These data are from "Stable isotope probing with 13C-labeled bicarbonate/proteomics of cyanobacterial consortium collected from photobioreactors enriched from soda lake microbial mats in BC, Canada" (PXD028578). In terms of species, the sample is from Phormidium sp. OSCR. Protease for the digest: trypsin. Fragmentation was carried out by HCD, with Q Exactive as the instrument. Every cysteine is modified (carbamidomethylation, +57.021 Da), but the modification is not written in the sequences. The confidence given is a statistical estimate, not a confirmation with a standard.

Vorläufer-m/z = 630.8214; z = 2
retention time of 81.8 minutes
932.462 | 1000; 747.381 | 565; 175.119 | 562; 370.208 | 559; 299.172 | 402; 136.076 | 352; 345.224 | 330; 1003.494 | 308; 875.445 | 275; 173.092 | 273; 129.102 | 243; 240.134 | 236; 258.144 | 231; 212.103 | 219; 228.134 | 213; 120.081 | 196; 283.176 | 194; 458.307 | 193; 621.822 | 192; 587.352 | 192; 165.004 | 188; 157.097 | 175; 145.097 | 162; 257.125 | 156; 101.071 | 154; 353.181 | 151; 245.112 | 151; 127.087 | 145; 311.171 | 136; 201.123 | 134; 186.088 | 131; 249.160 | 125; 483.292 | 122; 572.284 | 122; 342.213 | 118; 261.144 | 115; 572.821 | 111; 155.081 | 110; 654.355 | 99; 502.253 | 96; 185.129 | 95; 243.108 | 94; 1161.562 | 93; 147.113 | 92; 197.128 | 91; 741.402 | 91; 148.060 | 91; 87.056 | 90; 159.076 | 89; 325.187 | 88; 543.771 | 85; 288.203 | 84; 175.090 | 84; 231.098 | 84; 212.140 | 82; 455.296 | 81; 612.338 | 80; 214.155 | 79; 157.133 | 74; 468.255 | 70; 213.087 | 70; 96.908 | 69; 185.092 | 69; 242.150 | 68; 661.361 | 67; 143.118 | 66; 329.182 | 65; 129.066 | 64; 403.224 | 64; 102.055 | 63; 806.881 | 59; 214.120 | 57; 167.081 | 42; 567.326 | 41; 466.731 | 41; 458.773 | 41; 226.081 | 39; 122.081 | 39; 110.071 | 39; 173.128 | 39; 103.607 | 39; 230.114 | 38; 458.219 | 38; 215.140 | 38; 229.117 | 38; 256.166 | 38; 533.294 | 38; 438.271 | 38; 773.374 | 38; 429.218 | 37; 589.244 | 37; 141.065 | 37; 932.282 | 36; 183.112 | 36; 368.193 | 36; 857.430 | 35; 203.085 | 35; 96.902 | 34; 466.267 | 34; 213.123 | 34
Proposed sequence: VGTAGQCELGIR
Match confidence: 0.99
Calculated mass: 1259.6292 Da | Error: -0.8 ppm | Matched intensity: 53% | Cleavages seen: 11 of 11 | Cleavage: one end was not made by the enzyme | Residues the ladder does not order: none
Assigned peaks: 175.12 y1; 288.20 y2; 345.22 y3; 458.31 y4; 587.35 y5; 747.38 y6; 875.45 y7; 932.46 y8; 466.73 y8 2+; 1003.49 y9; 502.25 y9 2+; 1161.56 y11; 157.10 b2; 258.14 b3; 329.18 b4; 857.43 y7-H2O; 429.22 y7-H2O 2+; 458.22 y8-NH3 2+; 543.77 y10-H2O 2+; 572.28 y11-H2O 2+; 240.13 b3-H2O; 311.17 b4-H2O; 368.19 b5-H2O; 129.10 a2; 621.82 precursor-H2O 2+; 129.07 internal AG; 141.07 internal GT-H2O; 145.10 internal TA-CO; 155.08 internal TA-H2O; 159.08 internal GT; 173.09 internal TA; 186.09 internal GQ; 212.10 internal GTA-H2O; 230.11 internal GTA; 257.13 internal AGQ; 101.07 imm(Q); 102.06 imm(E)